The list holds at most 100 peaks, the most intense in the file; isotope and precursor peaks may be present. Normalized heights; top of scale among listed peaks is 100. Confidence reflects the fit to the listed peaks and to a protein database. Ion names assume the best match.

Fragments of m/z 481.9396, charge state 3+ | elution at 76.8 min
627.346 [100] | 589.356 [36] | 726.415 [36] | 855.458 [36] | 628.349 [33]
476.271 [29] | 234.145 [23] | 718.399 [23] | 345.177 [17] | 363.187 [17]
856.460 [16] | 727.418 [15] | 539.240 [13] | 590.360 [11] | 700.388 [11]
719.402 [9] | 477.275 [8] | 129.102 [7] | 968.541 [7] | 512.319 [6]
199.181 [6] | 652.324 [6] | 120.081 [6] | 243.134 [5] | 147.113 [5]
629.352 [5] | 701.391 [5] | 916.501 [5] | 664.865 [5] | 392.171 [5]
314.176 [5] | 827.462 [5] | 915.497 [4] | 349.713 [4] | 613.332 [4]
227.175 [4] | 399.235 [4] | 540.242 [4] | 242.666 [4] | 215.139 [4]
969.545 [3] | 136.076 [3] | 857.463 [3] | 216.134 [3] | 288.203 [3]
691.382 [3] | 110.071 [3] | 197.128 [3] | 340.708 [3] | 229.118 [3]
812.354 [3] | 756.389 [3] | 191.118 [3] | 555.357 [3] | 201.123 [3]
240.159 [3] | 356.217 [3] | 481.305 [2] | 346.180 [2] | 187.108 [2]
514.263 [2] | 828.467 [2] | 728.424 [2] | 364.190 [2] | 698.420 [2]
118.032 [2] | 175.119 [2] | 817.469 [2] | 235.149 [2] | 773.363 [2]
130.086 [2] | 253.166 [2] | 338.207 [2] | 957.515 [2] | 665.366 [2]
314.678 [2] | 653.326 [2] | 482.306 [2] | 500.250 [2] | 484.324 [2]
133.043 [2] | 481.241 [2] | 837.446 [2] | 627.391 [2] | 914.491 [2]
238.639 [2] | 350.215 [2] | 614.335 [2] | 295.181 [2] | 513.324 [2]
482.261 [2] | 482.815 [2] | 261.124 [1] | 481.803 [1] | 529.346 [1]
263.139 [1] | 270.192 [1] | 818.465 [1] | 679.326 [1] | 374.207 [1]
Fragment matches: 627.35 [b5], 589.36 [y5], 726.42 [b6], 855.46 [b7], 628.35 [b5 isotope], 476.27 [y4], 234.15 [y2], 718.40 [y6], 345.18 [y3-H2O], 363.19 [y3], 856.46 [b7 isotope], 727.42 [b6 isotope], 590.36 [y5 isotope], 700.39 [y6-H2O], 719.40 [y6 isotope], 477.28 [y4 isotope], 129.10 [y1-H2O], 968.54 [b8], 512.32 [b4], 199.18 [internal LI-CO], 243.13 [internal EL], 147.11 [y1], 629.35 [b5 2nd isotope], 701.39 [y6-H2O isotope], 314.18 [b5++], 827.46 [a7], 227.18 [internal LI], 399.24 [b3], 215.14 [internal EL-CO], 969.55 [b8 isotope], 857.46 [b7 2nd isotope], 216.13 [y2-H2O], 229.12 [internal LD], 191.12 [b3-H2O++], 201.12 [internal LD-CO], 356.22 [internal ELI], 346.18 [y3-H2O isotope], 514.26 [internal RELD], 828.47 [a7 isotope], 728.42 [b6 2nd isotope], 364.19 [y3 isotope], 698.42 [a6], 817.47 [y7], 235.15 [y2 isotope], 130.09 [y1-NH3], 253.17 [b2-NH3], 338.21 [internal ELI-H2O], 314.68 [b5++ isotope], 484.32 [a4], 837.45 [b7-H2O], 914.49 [y8-H2O], 238.64 [y4++], 295.18 [y5++], 513.32 [b4 isotope], 270.19 [b2], 818.47 [y7 isotope]
Best hit: LRELDVELIESK 99%
Elemental formula: C63H110N16O22; Backbone bonds with an ion: 10 of 11; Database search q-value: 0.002; Source protein: Structural maintenance of chromosomes protein 4 (SMC4, Q12267); Location: 1196-1207; Taxon: Saccharomyces cerevisiae; Measured neutral mass: 1442.797 Da; Termini: one end was not made by the enzyme; Residues the ladder does not order: L1-R2

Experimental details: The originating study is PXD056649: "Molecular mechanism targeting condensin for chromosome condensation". The sample analysed here came from Saccharomyces cerevisiae. Crosslinking mass spectrometry of recombinant budding yeast proteins to map how the shugoshin Sgo1 binds the condensin subunit Ycg1. Full-length Sgo1 with the condensin holo-complex, and an Sgo1 fragment (350-590) with a Ycg1-Brn1 subcomplex, were crosslinked with BS3 or EDC and the crosslinked bands were digested and analysed. The sample: material: recombinant full-length Sgo1 with condensin holo-complex; treatment: BS3 crosslinking; extract: gel band, GluC then trypsin digest. Protease for the digest: trypsin. The instrument used was Orbitrap Fusion Lumos.